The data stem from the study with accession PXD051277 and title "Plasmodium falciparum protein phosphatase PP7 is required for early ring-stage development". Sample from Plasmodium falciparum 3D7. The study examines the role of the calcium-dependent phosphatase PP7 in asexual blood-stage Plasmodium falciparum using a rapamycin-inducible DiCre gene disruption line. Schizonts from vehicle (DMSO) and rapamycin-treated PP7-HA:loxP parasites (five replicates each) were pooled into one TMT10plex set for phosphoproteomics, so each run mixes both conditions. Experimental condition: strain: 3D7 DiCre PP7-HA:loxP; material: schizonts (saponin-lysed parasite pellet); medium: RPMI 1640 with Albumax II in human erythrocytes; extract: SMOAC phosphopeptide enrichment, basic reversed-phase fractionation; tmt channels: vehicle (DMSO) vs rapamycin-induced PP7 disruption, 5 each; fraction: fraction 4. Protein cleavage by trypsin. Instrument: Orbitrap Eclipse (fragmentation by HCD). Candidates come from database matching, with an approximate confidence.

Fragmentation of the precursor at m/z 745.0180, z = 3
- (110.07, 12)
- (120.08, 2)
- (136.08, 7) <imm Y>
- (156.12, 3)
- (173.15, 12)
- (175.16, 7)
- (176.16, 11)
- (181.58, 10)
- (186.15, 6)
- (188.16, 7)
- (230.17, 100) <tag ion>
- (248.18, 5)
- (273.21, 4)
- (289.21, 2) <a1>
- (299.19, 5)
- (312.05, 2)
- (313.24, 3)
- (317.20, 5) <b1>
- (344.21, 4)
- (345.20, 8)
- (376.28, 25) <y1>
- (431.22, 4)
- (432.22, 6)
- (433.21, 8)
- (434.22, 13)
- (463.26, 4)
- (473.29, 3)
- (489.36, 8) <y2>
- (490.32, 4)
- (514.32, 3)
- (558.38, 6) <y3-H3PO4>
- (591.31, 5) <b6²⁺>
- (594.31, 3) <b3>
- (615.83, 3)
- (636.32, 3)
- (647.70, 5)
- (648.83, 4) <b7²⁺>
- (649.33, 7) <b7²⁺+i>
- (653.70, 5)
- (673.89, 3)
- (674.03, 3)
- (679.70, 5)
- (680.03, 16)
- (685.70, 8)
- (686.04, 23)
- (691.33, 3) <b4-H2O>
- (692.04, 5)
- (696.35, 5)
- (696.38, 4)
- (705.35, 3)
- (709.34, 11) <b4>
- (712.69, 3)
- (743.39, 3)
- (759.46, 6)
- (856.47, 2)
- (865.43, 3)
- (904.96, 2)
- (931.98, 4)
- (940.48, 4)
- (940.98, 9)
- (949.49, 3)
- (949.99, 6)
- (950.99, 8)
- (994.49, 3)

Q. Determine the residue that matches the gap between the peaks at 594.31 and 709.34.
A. The residue matching the gap of 115.03 is aspartate (D), residue mass 115.03.

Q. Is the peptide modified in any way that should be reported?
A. Yes. Modification(s): a TMT 6/10/11-plex tag on the N-terminus, a TMT 6/10/11-plex tag on K5, phosphorylation on S8, phosphorylation on S10 and a TMT 6/10/11-plex tag on K12.

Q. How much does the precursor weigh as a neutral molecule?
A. 2232.032 Da, the result of (m/z minus 1.00728) times 3.

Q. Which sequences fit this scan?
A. {"[+229.1629]-SYNDK[+229.1629]DDS[+79.9663]NS[+79.9663]LK[+229.1629]": "99%"}

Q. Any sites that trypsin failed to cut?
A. The enzyme failed to cut after K5, giving a count of 1.